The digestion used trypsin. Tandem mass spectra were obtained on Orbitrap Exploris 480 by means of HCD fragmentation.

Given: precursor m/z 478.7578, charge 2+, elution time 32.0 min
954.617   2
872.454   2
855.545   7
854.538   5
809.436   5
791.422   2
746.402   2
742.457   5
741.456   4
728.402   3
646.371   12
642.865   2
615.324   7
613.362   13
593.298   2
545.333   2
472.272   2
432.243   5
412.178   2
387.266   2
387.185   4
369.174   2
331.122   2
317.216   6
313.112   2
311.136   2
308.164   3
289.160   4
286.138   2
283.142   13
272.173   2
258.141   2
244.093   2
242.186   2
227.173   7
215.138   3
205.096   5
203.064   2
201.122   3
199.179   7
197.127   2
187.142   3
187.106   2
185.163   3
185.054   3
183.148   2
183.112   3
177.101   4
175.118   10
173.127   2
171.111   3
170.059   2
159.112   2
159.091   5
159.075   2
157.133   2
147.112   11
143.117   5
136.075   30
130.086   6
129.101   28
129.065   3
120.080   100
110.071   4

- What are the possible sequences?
  FYTIDAVK
P(correct): 0.99

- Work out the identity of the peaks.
  m/z 120.080: imm. F
m/z 136.075: imm. Y
m/z 129.101: y1-H2O
m/z 283.142: a2
m/z 646.371: y6
m/z 147.112: y1
m/z 317.216: y3
m/z 130.086: y1-NH3
m/z 143.117: int. AV-CO
m/z 432.243: y4
m/z 809.436: y7
m/z 215.138: int. TI
m/z 187.142: int. TI-CO
m/z 171.111: int. AV
m/z 197.127: int. TI-H2O
m/z 311.136: b2
m/z 791.422: y7-H2O
m/z 412.178: b3
m/z 286.138: int. DAV

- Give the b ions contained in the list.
  b2 and b3.

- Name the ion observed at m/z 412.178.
  That's b3 at m/z 412.178, in other words the first 3 residues (FYT), charge 1+.

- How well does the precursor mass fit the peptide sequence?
  Since the calculated m/z is 478.7580, the error works out to -0.5 ppm.